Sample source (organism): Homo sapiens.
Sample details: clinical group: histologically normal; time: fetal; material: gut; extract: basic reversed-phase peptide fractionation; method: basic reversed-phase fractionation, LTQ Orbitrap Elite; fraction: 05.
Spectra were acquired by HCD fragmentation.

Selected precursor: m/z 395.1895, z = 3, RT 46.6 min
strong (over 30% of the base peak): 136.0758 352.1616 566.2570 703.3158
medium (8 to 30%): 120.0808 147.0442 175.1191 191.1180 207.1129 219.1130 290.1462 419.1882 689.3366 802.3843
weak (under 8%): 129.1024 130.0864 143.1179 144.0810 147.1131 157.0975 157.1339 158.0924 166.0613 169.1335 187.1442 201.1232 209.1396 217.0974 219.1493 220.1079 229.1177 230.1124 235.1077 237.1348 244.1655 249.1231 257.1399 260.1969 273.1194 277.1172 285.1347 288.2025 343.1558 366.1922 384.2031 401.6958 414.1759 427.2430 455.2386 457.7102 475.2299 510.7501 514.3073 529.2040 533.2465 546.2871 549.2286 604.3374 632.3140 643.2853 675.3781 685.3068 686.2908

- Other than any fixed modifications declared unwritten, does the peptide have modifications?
  None.

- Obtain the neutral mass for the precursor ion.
  Neutral mass: 1182.547 Da; formula: (m/z − 1.00728) × 3.

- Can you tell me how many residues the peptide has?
  The peptide has 9 residues.

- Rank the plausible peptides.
  YAFVHFEDR
Chance of being right: 99%
Could also be: none close

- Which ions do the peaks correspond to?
  175.12 [y1]; 290.15 [y2]; 419.19 [y3]; 566.26 [y4]; 703.32 [y5]; 352.16 [y5(2+)]; 802.38 [y6]; 401.70 [y6(2+)]; 475.23 [y7(2+)]; 510.75 [y8(2+)]; 235.11 [b2]; 158.09 [y1-NH3]; 273.12 [y2-NH3]; 549.23 [y4-NH3]; 685.31 [y5-H2O]; 686.29 [y5-NH3]; 343.16 [y5-H2O(2+)]; 217.10 [b2-H2O]; 207.11 [a2]; 191.12 [internal AF-CO]; 209.14 [internal VH-CO]; 219.11 [internal AF]; 237.13 [internal VH]; 249.12 [internal FE-CO]; 257.14 [internal HF-CO]; 277.12 [internal FE]; 285.13 [internal HF]; 384.20 [internal FVH]; 414.18 [internal HFE]; 455.24 [internal AFVH]; 529.20 [internal HFED]; 120.08 [imm(F)]; 136.08 [imm(Y)]

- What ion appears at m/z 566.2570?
  It is y4 at m/z 566.2570: the last 4 residues (FEDR), charge 1+.

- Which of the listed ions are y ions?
  y1, y2, y3, y4, y5, y6, y7 and y8.

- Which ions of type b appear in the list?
  b2.

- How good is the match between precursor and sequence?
  Referenced to the computed m/z of 395.1892, the error is +0.7 ppm.